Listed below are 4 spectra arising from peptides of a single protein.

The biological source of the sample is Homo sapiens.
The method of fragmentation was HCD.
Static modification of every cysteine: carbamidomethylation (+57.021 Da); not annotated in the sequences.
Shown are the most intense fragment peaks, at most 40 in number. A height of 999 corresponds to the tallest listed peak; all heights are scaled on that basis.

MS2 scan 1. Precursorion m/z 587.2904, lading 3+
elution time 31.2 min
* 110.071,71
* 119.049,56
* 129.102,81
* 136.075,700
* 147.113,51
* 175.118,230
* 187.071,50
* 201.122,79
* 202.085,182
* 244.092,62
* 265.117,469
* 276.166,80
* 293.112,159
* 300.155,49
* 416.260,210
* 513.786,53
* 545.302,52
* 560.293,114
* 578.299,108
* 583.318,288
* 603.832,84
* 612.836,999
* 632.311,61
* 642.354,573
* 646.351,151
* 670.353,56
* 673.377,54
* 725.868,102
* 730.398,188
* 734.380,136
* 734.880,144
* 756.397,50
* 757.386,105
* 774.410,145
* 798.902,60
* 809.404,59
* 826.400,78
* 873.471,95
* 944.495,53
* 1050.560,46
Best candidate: YEQDPTLRDPEAVAR [0.99]
Fragment ions: 136.075 Y immonium; 175.118 y1; 244.092 int. QD; 265.117 a2; 293.112 b2; 300.155 int. EAV; 416.260 y4; 513.786 y9²⁺; 545.302 y5; 583.318 int. PTLRD; 603.832 y11-H2O²⁺; 612.836 y11²⁺; 642.354 y6; 670.353 y12²⁺; 725.868 y13-NH3²⁺; 734.380 y13²⁺; 734.880 y13²⁺ isotope; 757.386 y7; 798.902 y14²⁺

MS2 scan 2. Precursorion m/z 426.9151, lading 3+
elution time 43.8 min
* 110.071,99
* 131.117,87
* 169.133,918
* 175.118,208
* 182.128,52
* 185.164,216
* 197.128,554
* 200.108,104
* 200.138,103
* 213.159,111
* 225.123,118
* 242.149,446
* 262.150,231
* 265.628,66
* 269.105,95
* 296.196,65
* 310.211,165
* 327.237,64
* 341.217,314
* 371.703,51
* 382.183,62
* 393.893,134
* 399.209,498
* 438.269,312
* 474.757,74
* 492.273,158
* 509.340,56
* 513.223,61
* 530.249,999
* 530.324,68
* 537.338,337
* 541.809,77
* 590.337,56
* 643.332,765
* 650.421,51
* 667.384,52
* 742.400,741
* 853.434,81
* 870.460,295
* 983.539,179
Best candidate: VPVLQVIMHSR [0.99]
Fragment ions: 110.071 H immonium; 169.133 a2; 175.118 y1; 185.164 int. VL-CO; 197.128 b2; 200.108 y3²⁺; 213.159 int. VL; 242.149 int. LQ; 262.150 y2; 265.628 y4²⁺; 269.105 int. MH; 296.196 b3; 310.211 int. PVL; 341.217 int. VLQ; 371.703 y6²⁺; 382.183 y3-NH3; 393.893 y10³⁺; 399.209 y3; 438.269 int. PVLQ; 492.273 y8²⁺; 509.340 a5; 513.223 y4-NH3; 530.249 y4; 537.338 b5; 541.809 y9²⁺; 590.337 y10²⁺; 643.332 y5; 650.421 int. PVLQVI; 742.400 y6; 853.434 y7-NH3; 870.460 y7; 983.539 y8

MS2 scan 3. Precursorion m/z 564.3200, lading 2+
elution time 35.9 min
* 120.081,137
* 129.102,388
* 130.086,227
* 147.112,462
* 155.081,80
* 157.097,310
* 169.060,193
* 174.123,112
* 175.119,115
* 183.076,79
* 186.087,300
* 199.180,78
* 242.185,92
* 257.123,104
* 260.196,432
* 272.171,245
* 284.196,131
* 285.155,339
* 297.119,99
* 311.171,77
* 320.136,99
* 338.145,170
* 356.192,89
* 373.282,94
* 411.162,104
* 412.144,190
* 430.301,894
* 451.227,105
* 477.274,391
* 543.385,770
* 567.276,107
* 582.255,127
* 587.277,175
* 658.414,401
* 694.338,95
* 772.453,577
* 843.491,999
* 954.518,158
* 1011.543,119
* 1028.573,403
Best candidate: VGQANDIGLLK [0.99]
Fragment ions: 129.102 a2; 130.086 y1-NH3; 147.112 y1; 157.097 b2; 186.087 int. GQ; 242.185 y2-H2O; 257.123 int. GQA; 260.196 y2; 284.196 int. IGL; 285.155 b3; 356.192 b4; 373.282 y3; 430.301 y4; 477.274 y9-H2O²⁺; 543.385 y5; 658.414 y6; 772.453 y7; 843.491 y8; 954.518 y9-NH3; 1011.543 y10-NH3; 1028.573 y10

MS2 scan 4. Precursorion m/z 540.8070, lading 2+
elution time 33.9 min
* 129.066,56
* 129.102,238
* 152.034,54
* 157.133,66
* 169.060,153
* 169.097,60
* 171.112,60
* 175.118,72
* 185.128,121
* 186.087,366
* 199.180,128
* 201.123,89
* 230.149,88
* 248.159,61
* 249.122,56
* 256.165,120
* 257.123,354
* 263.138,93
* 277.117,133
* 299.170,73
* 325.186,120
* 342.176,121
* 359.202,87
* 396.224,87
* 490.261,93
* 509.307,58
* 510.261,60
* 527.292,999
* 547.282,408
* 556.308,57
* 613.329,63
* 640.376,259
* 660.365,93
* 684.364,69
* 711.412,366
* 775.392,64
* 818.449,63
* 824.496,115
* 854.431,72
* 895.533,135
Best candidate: GQALALPAPSR [0.99]
Fragment ions: 157.133 int. AL-CO; 169.060 b2-NH3; 169.097 int. PA; 175.118 y1; 185.128 int. AL; 186.087 b2; 256.165 int. ALA; 257.123 b3; 342.176 y3-NH3; 359.202 y3; 510.261 y5-NH3; 527.292 y5; 640.376 y6; 711.412 y7; 824.496 y8; 895.533 y9

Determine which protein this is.
Probable threonine protease PRSS50 (PRSS50, Q9UI38).

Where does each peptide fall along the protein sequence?
YEQDPTLRDPEAVAR (108-122), VPVLQVIMHSR (181-191), VGQANDIGLLK (201-211), GQALALPAPSR (359-369).

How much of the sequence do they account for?
covered=48; length=385 residues; coverage=12%